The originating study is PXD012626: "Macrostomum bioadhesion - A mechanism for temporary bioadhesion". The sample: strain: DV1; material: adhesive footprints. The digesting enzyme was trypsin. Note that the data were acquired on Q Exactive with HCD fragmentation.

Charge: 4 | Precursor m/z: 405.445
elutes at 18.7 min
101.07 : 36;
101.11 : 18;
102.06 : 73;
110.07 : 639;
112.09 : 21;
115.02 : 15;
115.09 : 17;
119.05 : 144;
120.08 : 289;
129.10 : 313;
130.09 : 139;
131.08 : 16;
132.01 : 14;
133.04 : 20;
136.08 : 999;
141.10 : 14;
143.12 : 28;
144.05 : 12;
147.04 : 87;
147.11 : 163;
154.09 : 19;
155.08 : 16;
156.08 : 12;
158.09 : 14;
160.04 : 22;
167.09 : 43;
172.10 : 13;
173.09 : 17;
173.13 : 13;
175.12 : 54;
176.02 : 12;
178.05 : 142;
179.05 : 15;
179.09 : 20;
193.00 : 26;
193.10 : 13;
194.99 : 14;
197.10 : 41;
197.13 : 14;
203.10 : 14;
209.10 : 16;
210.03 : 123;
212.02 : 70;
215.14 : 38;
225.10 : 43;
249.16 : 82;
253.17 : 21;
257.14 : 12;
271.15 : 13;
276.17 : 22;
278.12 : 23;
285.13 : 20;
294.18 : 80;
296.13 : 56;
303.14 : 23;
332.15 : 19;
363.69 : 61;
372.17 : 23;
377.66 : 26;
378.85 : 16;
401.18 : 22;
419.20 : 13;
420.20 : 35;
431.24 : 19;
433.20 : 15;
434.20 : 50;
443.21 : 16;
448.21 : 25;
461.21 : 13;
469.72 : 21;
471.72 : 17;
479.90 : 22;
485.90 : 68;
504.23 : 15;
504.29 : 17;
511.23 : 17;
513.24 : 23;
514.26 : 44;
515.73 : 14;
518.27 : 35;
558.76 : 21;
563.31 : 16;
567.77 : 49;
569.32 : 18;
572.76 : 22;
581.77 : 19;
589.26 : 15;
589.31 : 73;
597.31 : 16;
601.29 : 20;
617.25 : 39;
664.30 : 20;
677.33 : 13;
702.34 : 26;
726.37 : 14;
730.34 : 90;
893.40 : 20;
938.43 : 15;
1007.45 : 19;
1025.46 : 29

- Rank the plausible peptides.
  1. YIREDSEHASHFK - 99%

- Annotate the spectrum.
  imm. Y (136.08), imm. H (110.07), y1-H2O (129.10), imm. F (120.08), y1 (147.11), y1-NH3 (130.09), a2 (249.16), y2 (294.18), y5 (589.31), imm. E (102.06), y12^3 (485.90), y6^2 (363.69), internal HAS (296.13), internal IRED (514.26), internal SH (225.10), internal SH-CO (197.10), y4 (518.27), y11^3 (448.21), internal HAS-H2O (278.12), internal SHF (372.17), y2-H2O (276.17), internal RED (401.18), imm. R-NH3 (112.09), internal HF (285.13), b7 (893.40), y3 (431.24), imm. K (101.11), y8^2 (471.72), internal HA (209.10), internal ASHF (443.21), internal HASH (433.20), y6 (726.37), b8^2 (515.73), b5 (677.33), y7-H2O^2 (419.20), internal HF-CO (257.14)